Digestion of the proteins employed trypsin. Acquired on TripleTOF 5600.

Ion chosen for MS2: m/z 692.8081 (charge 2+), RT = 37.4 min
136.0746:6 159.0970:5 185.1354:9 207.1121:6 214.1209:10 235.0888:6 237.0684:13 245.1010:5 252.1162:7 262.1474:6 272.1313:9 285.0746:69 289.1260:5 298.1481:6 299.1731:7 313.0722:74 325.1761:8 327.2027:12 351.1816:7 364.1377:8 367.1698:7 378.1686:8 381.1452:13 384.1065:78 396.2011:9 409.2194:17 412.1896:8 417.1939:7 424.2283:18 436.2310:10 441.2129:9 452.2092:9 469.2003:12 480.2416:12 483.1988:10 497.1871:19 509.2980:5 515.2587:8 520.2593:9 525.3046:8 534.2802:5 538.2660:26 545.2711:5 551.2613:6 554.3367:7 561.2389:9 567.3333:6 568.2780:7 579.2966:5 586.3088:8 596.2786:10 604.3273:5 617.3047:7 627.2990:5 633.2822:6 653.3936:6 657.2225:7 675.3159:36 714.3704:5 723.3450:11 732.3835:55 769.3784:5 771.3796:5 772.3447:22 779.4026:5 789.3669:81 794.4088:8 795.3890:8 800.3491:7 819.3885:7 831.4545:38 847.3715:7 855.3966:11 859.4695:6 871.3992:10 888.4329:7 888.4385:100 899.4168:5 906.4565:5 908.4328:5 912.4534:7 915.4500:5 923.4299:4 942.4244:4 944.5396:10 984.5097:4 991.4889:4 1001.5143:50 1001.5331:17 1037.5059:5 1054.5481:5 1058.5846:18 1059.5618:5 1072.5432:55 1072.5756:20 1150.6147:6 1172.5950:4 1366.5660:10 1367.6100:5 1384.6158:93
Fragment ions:
m/z 136.0746: imm Y
m/z 262.1474: y2
m/z 285.0746: a2
m/z 313.0722: b2
m/z 327.2027: internal LVN
m/z 384.1065: b3
m/z 409.2194: y3
m/z 497.1871: b4
m/z 520.2593: y4-H2O
m/z 538.2660: y4
m/z 675.3159: y5
m/z 772.3447: y6-NH3
m/z 789.3669: y6
m/z 847.3715: b7
m/z 871.3992: y7-NH3
m/z 888.4329: y7
m/z 1001.5143: y8
m/z 1054.5481: y9-H2O
m/z 1072.5432: y9
m/z 1384.6158: precursor
Rank 1: C[Methylthio]YALVNHEFSR
Confidence: 0.99
Elemental formula: C60H89N17O17S2; Theoretical neutral mass: 1383.6064 Da; Precursor error: -3.4 ppm; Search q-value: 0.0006